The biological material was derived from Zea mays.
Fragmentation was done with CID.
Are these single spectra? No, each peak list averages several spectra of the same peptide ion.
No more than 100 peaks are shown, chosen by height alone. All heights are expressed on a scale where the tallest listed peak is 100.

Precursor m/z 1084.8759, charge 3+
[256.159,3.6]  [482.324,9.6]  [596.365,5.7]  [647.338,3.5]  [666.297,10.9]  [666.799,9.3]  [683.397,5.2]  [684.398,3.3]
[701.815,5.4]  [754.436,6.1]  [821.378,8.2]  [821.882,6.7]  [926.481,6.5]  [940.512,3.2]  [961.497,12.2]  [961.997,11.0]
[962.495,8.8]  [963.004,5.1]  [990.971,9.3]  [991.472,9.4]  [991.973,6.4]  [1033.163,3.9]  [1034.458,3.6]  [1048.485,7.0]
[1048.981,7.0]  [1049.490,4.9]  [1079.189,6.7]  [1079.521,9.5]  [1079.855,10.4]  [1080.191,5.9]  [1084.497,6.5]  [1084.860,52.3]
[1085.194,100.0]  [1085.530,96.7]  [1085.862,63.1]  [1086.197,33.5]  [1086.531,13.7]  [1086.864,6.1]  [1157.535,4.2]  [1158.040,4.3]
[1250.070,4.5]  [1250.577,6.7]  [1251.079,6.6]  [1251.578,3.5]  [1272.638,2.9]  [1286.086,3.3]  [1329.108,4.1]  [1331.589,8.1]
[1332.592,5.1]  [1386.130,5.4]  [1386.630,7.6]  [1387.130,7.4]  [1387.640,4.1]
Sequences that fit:
* GVVLLNSAGQFADPNKPAAAPAEEEEGGSALSR (prob. 0.90)
Modifications: none
Share of listed intensity explained: 88%
Bonds covered: 13 of 32
Stretches of unproven order: G1-V3, G9-Q10, F11-A12, P14-K16, P17-A19, P21-E23, G27-R33
Assigned peaks: 647.338: y7, 1034.458: y10, 1331.589: y13, 666.297: y13++, 701.815: y14++, 821.378: y17++, 990.971: y20++, 1048.485: y21++, 1157.535: y23++, 1250.070: y25++, 1329.108: y27++, 1386.130: y28++, 256.159: b3, 482.324: b5, 596.365: b6, 683.397: b7, 754.436: b8, 1272.638: b13, 961.497: b20++, 1079.189: precursor-NH3+++, 1084.860: precursor+++, 666.799: y13++ isotope, 684.398: b7 isotope, 821.882: y17++ isotope, 961.997: b20++ isotope, 962.495: b20++ 2nd isotope, 963.004: b20++ 3rd isotope, 991.472: y20++ isotope, 991.973: y20++ 2nd isotope, 1048.981: y21++ isotope, 1049.490: y21++ 2nd isotope, 1079.521: precursor-NH3+++ isotope, 1079.855: precursor-NH3+++ 2nd isotope, 1080.191: precursor-NH3+++ 3rd isotope, 1085.194: precursor+++ isotope, 1085.530: precursor+++ 2nd isotope, 1085.862: precursor+++ 3rd isotope, 1158.040: y23++ isotope, 1250.577: y25++ isotope, 1251.079: y25++ 2nd isotope, 1251.578: y25++ 3rd isotope, 1332.592: y13 isotope, 1386.630: y28++ isotope, 1387.130: y28++ 2nd isotope, 1387.640: y28++ 3rd isotope